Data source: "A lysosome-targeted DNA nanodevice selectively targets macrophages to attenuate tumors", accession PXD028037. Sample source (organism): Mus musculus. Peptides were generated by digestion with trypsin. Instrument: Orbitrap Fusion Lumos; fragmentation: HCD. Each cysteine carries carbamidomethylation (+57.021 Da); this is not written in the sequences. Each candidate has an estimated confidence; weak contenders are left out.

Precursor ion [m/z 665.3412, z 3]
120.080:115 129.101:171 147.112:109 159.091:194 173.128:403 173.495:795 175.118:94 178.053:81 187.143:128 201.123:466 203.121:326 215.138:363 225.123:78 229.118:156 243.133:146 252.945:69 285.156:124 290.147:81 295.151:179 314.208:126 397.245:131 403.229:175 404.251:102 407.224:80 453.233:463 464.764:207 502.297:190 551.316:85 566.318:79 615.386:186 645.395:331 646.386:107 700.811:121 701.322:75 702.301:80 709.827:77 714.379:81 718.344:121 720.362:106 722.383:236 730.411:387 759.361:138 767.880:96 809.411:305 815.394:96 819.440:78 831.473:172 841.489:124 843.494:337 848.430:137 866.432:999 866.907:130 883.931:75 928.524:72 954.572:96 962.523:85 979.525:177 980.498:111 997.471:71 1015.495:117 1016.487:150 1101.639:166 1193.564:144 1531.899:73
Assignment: SLLTLEDNELGSGNFGTVK
Confidence in the match: 0.99
Modifications: none | Chemical formula: C86H140N22O32 | Monoisotopic mass: 1993.0004 Da | Share of listed intensity explained: 32% | Bond coverage: 9 of 18 | Taxon: Mus musculus | Residues whose order the peaks leave open: S1-L2, T4-E9, G13-N14, G16-V18
Ions assigned: 120.08 [immonium F], 129.10 [y1-H2O], 147.11 [y1], 173.13 [a2], 201.12 [b2], 314.21 [b3], 397.25 [b4-H2O], 404.25 [y4], 551.32 [y5], 722.38 [y7], 809.41 [y8], 848.43 [y9-H2O], 866.43 [y9], 979.53 [y10], 997.47 [b9-H2O], 1015.50 [b9]